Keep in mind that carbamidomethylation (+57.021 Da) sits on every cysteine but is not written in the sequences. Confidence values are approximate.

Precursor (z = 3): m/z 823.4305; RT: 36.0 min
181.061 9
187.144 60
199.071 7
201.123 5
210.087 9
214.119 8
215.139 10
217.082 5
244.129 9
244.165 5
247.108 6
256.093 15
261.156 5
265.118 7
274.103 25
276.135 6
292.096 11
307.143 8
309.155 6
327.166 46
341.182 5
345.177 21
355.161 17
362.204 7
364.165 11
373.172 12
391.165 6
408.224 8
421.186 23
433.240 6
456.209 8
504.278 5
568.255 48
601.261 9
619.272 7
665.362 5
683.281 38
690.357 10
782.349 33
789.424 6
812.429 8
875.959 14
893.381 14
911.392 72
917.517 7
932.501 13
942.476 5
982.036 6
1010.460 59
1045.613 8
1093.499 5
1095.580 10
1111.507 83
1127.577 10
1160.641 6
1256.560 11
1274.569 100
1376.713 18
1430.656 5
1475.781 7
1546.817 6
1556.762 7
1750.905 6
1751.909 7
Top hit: TISGM[Oxidation]VLGFAVTDDKKVWAAGGTK (high, 99%)
Mods: oxidation on M5
Elemental formula: C110H178N28O34S
Precursor mass error: -3.4 ppm
Intensity explained: 27%
Protein: PKD domain containing protein (Fjoh_1410, A5FK25)
Organism: Flavobacterium johnsoniae
Marked peaks: 187.144 = a2; 215.139 = b2; 244.129 = y6-NH3^2+; 276.135 = GFA internal; 292.096 = SGM[Oxidation] internal; 341.182 = b4-H2O; 345.177 = y4-NH3; 362.204 = y4; 391.165 = SGM[Oxidation]V internal; 433.240 = y5; 504.278 = y6; 690.357 = y7; 789.424 = y8; 875.959 = y17^2+; 917.517 = y9; 932.501 = y18^2+; 982.036 = y19^2+; 1045.613 = y10; 1095.580 = y22-CH4SO^2+; 1127.577 = y22^2+; 1160.641 = y11; 1376.713 = y13; 1475.781 = y14; 1546.817 = y15; 1750.905 = y17; 1751.909 = y17 13C
Likely co-fragmented peptide: ESGVYTVEVDFGGCK (2+), giving 217.082 = b2; 274.103 = b3; 307.143 = y2; 364.165 = y3; 373.172 = b4; 421.186 = y4; 568.255 = y5; 683.281 = y6; 782.349 = y7; 911.392 = y8; 1010.460 = y9; 1111.507 = y10; 1274.569 = y11; 1430.656 = y13

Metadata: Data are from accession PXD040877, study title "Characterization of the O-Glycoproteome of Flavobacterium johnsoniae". Origin (species): Flavobacterium johnsoniae UW101. Experimental condition: strain: UW101; extract: SDS-PAGE gel bands, trypsin digest. Digestion of the proteins employed trypsin. Acquisition was done on Orbitrap Fusion Lumos.